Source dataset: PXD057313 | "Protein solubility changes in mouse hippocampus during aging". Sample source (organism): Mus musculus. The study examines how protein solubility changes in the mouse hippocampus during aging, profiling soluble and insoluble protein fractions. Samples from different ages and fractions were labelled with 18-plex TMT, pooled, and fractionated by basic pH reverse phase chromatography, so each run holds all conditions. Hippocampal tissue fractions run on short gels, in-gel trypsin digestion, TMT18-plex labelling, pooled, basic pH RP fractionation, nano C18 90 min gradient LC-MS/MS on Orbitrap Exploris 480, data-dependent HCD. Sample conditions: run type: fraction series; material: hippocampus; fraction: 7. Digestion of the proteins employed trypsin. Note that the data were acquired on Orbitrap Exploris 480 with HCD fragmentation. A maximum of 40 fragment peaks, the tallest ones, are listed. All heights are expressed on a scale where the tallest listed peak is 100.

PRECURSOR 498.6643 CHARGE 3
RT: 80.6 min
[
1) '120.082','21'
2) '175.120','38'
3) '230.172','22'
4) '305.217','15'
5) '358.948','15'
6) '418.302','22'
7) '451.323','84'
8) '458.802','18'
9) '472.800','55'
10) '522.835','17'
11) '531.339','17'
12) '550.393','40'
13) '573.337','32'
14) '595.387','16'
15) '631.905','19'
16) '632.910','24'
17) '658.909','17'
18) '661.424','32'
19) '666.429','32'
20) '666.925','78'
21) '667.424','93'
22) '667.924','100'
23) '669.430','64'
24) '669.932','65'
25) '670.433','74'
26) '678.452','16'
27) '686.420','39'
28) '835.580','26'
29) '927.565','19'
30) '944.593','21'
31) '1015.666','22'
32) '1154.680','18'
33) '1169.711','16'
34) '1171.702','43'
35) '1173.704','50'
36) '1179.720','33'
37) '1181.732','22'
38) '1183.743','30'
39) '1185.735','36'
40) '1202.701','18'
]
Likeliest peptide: (+304.21)-REILQVK(+304.21) (90%)
Calculated monoisotopic mass: 1492.9586 Da | Intensity explained: 25% | Bond coverage: 3 of 6 | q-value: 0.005 | Source protein: Delta(14)-sterol reductase LBR (Lbr, Q3U9G9) | Taxon: Mus musculus | Neutral mass: 1492.971 Da | Order taken from the database: R1-L4
Marked peaks: intact tag (305.217); y(1) (451.323); b(5)^2+ (472.800); y(2) (550.393); b(2)-NH3 (573.337); y(3)-NH3 (661.424); y(3) (678.452); b(3)-NH3 (686.420); b(5)-NH3 (927.565); b(5) (944.593)